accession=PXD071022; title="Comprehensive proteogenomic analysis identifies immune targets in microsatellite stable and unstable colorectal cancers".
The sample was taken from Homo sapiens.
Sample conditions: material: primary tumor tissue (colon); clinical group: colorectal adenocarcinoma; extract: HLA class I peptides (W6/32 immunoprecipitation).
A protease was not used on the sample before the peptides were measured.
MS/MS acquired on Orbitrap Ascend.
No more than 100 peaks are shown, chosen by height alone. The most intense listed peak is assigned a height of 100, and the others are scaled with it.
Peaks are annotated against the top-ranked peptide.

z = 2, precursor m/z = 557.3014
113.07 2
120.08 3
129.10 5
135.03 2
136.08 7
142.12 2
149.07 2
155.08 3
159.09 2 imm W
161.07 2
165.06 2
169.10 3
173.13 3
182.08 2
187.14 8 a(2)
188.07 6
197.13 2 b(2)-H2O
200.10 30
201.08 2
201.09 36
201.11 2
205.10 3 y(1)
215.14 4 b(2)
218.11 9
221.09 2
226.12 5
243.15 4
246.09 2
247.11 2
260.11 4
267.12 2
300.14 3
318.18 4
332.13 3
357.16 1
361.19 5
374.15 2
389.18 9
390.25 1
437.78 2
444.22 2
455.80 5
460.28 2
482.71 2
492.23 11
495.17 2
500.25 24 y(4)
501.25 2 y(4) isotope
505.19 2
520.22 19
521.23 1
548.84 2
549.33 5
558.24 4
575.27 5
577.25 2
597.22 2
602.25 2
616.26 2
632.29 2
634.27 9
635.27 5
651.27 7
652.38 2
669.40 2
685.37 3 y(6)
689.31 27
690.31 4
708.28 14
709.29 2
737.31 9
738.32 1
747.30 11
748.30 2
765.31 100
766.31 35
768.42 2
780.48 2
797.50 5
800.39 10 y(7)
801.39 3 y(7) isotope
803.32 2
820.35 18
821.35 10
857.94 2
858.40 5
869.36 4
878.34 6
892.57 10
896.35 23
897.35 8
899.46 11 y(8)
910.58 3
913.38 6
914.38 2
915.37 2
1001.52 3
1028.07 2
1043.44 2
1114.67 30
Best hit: ITVDGKPPTW
Certainty: 0.90
Chemical formula: C52H80N12O15
Calculated monoisotopic mass: 1112.5866 Da
Precursor mass error: +1.5 ppm
Explained intensity: 10%
Bond coverage: 5 of 9
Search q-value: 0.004
Neutral mass: 1112.588 Da
Another precursor seems to contribute: MPAGYMGGMQA [z=2] - y(2) 218.11, b(3) 300.14, b(4) 357.16, b(5) 520.22, b(6) 651.27, b(7) 708.28, b(8) 765.31, b(9) 896.35